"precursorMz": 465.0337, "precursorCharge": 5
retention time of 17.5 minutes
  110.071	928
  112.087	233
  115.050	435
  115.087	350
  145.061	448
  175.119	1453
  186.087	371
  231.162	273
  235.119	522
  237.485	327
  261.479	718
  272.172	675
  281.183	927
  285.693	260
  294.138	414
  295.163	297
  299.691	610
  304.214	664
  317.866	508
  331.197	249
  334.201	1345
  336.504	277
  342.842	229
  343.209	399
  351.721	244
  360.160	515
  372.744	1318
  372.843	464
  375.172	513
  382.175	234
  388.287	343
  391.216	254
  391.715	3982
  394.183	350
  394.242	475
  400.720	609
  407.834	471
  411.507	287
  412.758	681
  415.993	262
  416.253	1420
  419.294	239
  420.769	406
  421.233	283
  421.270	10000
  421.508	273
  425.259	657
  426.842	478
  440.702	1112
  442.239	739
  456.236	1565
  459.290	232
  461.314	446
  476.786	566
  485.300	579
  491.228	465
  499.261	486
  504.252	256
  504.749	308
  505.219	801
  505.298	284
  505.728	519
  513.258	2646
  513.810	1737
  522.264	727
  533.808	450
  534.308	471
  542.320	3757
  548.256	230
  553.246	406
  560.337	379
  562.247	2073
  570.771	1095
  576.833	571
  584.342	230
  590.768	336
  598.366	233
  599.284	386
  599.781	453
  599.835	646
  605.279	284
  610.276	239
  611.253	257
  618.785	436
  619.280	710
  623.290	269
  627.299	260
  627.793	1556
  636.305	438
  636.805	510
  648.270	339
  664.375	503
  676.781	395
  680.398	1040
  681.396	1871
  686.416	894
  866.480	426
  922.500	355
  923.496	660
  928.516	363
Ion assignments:
ion	m/z
immonium H	110.071
immonium R-17	112.087
int GG	115.050
y1	175.119
int GQ	186.087
b1^2+	231.162
int PH	235.119
y4^3+	281.183
b4^3+	294.138
b2^2+	299.691
y2^2+	304.214
b3-98^2+	334.201
y3^2+	372.744
b4-98^2+	391.715
y4-17^2+	412.758
y4^2+	421.270
b4^2+	440.702
b5-98^2+	456.236
b1	461.314
y5-17^2+	476.786
y5^2+	485.300
b5^2+	505.219
y6-17^2+	505.298
b6-98^2+	513.258
y6^2+	513.810
y7-17^2+	533.808
y7-17^2+ isotope	534.308
y7^2+	542.320
b6-18^2+	553.246
b6^2+	562.247
b7-98^2+	570.771
b8-98^2+	599.284
b8-98^2+ isotope	599.781
y8^2+	599.835
b7-17^2+	611.253
b9-98^2+	627.793
b8^2+	648.270
b9^2+	676.781
Interpretation: (tmtpro)-RHS(ph)DENDGGQPHK(tmtpro)R
Chance of being right: 99%
Mods: a TMTpro tag on the N-terminus, phosphorylation on S3 and a TMTpro tag on K13 | Chemical formula: C80[13C]14H152N29[15N]4O33P | Mass error: +0.1 ppm | Bonds covered: 12 of 13 | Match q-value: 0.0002 | Protein: Nuclear cap-binding protein subunit 1 (NCBP1, Q09161) | Observed mass: 2320.132 Da | Order taken from the database: S3-D4

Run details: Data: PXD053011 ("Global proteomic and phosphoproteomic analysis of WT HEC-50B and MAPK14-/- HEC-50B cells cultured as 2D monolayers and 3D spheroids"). The sample was obtained from Homo sapiens. Sample conditions: strain: HEC-50B; material: cells; time: 12 days culture; extract: phosphopeptides (Fe-NTA enrichment); mixed conditions: wild type and MAPK14 knockout, 2D monolayer and 3D spheroid; fraction: 4. The digestion used trypsin. Instrument = Orbitrap Exploris 480; fragmentation = HCD.